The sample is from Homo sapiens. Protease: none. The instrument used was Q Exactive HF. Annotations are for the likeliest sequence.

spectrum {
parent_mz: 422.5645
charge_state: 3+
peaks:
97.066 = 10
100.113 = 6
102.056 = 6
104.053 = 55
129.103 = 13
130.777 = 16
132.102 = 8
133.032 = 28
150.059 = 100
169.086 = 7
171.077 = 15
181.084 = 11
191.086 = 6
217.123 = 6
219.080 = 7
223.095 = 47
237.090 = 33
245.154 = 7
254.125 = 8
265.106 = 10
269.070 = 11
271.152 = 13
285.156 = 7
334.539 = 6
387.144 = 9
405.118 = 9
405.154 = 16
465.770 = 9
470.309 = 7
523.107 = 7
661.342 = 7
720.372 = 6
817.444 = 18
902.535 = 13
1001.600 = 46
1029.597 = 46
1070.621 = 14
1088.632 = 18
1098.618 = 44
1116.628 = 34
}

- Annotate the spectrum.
    150.059 y1
  237.090 y2
  720.372 y6
  271.152 b2
  661.342 b5
  817.444 b6
  465.770 b7^2
  1029.597 b8
  1116.628 b9
  219.080 y2-H2O
  254.125 b2-NH3
  1098.618 b9-H2O
  1001.600 a8
  1088.632 a9
  104.053 imm. M

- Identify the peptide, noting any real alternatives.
  NRFKDRIVSM [almost certain]

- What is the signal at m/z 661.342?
  Peak at m/z 661.342, assigned b5: the first 5 residues (NRFKD), charge 1+.

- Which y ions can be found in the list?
  y1, y2 and y6.

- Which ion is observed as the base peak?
  Identity of m/z 150.059: y1 - the last residue (M), charge 1+.